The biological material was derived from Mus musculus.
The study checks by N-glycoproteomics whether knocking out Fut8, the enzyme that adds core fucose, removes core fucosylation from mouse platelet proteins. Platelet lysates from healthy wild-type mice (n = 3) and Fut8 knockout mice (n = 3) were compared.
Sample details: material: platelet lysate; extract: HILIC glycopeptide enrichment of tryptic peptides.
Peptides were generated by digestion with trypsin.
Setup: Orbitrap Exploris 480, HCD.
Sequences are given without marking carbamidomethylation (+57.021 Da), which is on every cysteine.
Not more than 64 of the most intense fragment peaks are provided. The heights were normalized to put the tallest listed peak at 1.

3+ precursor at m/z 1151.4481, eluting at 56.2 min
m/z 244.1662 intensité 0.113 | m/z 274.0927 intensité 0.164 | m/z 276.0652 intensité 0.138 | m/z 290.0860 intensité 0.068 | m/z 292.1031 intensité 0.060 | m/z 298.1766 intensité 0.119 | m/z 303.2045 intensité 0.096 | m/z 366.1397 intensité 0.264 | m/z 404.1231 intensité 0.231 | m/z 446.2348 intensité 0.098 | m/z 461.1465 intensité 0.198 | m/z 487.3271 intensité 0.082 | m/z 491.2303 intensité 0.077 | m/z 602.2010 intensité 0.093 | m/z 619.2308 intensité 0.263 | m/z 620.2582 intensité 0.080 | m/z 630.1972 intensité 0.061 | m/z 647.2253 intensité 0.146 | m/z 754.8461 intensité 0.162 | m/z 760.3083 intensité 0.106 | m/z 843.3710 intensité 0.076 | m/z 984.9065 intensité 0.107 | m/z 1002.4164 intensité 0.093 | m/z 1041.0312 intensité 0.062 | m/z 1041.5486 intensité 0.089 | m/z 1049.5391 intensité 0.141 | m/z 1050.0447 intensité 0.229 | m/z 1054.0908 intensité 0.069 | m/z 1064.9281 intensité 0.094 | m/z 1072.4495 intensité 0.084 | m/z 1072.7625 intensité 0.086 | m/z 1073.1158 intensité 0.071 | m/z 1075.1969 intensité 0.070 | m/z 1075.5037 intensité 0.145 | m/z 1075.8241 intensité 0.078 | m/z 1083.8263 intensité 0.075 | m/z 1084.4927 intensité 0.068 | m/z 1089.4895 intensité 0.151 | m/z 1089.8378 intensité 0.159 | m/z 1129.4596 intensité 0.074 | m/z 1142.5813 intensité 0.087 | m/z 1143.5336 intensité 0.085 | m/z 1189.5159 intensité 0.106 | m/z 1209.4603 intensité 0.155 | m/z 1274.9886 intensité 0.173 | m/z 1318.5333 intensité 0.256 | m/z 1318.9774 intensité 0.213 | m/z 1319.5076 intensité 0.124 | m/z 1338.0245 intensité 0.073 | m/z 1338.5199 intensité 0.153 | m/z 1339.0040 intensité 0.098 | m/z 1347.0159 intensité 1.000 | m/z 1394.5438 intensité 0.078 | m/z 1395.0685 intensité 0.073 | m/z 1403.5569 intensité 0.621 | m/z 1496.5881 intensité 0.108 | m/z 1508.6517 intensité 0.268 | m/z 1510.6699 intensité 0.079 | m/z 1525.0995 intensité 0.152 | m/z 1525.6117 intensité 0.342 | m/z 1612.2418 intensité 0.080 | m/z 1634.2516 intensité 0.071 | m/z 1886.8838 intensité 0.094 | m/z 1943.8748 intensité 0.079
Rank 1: CDQGWLGSMCECSEEDYRPSQQEECSPK
Confidence in the match: 99%
Modified residues: only the fixed ones
Elemental formula: C137H206N40O55S5
Calculated mass: 3451.3156 Da
Labelled peaks: 1347.0159: y22++; 1403.5569: y23++; 1525.6117: y25++ isotope; 619.2308: a5; 404.1231: b3; 461.1465: b4; 1274.9886: y20++; 754.8461: y12++; 1209.4603: y19++; 1338.5199: y22-NH3++; 1525.0995: y25++; 647.2253: b5; 276.0652: b2; 244.1662: y2; 1496.5881: y24++; 984.9065: y16++; 760.3083: b6; 1189.5159: y10; 1064.9281: y17++; 1394.5438: y23-H2O++; 491.2303: y4; 1129.4596: y18++; 1338.0245: y22-H2O++; 1395.0685: y23-NH3++; 630.1972: b5-NH3